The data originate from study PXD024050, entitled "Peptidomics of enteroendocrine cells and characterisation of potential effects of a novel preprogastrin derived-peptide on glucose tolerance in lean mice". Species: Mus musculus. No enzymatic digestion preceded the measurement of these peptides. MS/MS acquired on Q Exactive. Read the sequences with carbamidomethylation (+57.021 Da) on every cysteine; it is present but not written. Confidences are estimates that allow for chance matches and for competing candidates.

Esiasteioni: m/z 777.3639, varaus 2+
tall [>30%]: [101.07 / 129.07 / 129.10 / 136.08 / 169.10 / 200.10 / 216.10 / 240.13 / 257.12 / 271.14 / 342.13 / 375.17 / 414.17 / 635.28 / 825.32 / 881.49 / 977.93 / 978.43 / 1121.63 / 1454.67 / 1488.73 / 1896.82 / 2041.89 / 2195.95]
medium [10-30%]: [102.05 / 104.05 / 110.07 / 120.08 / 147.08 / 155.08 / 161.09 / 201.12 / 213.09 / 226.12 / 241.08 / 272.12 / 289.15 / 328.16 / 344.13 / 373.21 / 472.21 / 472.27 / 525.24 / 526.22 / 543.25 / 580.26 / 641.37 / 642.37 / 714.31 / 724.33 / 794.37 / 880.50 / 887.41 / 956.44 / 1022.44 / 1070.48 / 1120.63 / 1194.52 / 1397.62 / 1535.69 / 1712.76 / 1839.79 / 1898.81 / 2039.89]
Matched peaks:
y2 +AA	161.09
y3 +Q	289.15
y6 +YGA	580.26
y8 +GS	724.33
b2 +NT	216.10
b5 +QGA	472.21
b6 +A	543.25
b10	887.41
b13 +SYG	1194.52
y3-H2O	271.14
y3-NH3	272.12
b6-H2O	525.24
b6-NH3	526.22
b11-H2O	956.44
imm Y	136.08
Ranking:
#1 NTQGAASSLGSYGAQAA [99%]
Modified residues: none
Error: +1.0 ppm
Share of listed intensity explained: 20%
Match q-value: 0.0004
Residues whose order the peaks leave open: N1-T2, Q3-A5, S7-L9, Y12-G13